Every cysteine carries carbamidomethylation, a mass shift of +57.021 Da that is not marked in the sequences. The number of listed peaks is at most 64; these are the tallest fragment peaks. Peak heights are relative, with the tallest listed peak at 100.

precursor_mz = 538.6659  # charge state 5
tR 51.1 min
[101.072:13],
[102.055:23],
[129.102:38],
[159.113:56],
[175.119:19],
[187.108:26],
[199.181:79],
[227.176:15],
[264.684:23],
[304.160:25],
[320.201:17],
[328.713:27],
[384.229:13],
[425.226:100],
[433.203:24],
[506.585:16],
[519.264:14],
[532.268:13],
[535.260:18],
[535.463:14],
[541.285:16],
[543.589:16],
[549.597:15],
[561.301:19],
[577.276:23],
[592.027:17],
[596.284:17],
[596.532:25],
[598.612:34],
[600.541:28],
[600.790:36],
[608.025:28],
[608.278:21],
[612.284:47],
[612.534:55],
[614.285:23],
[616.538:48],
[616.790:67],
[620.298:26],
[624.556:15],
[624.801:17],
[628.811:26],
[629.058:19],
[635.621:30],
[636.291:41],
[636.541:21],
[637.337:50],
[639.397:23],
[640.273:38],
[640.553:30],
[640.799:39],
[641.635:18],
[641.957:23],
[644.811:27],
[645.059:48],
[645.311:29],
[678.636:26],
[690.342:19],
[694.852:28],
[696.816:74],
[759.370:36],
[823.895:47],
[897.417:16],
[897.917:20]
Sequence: LIRQQQEM(+15.99)EEDQRWLEKEER, 0.99
Modified residues: oxidation on M8 | Chemical formula: C112H181N35O40S | Error: +0.2 ppm | Explained intensity: 38% | Taxon: Homo sapiens | Measured neutral mass: 2688.293 Da
Matched peaks: 425.226 (y9^3+), 199.181 (a2), 637.337 (y9^2+), 823.895 (y12^2+), 759.370 (y11^2+), 598.612 (y13^3+), 694.852 (y10^2+), 304.160 (y2), 433.203 (y3), 639.397 (b5), 102.055 (Imm-E), 897.917 (y13^2+ iso1), 561.301 (y4), 690.342 (y5), 175.119 (y1), 641.635 (y14^3+), 535.260 (p-NH3^5+), 320.201 (b5^2+), 541.285 (RQQQ internal), 897.417 (y13^2+), 506.585 (y11^3+), 227.176 (b2), 549.597 (y12^3+), 535.463 (p-NH3^5+ iso1), 101.072 (Imm-Q), 384.229 (b6^2+)

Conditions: The sample comes from Homo sapiens. Sample conditions: material: cultured breast cancer cells. The peptides result from digestion with trypsin. Fragmentation used: HCD.